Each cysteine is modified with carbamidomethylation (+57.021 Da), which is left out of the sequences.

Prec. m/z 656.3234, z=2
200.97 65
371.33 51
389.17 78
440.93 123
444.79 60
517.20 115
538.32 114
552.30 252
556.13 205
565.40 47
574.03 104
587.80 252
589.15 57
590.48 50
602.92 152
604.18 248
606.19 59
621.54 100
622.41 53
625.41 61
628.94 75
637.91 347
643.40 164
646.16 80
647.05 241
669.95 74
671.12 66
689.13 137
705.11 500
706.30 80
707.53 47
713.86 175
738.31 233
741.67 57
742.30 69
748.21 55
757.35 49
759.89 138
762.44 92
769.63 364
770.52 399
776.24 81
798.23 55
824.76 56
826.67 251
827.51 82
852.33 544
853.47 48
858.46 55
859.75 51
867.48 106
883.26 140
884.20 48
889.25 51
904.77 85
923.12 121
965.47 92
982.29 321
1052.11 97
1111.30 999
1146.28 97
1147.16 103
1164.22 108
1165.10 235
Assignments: 389.17 y3; 552.30 y4; 738.31 y6; 867.48 y7; 982.29 y8; 1111.30 y9; 200.97 b2; 574.03 b5; 923.12 b8; 1052.11 b9; 1165.10 b10; 742.30 b7-H2O; 556.13 b5-H2O or y9++; 647.05 prec-H2O++
Proposed peptide: SIEDESVYELK, probability 0.99
PTMs: none; Matched intensity: 33%; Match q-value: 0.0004

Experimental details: The sample comes from Trichococcus patagoniensis. Recorded for this sample: strain: DSM 18806T; material: cells; treatment: growth at 0 °C; extract: French press lysate, in-gel tryptic digest; fraction: gel slice b. The peptides result from digestion with trypsin. MS instrument: LTQ Orbitrap | fragmentation: CID. Fragment masses are of low resolution, good to about 0.5 m/z.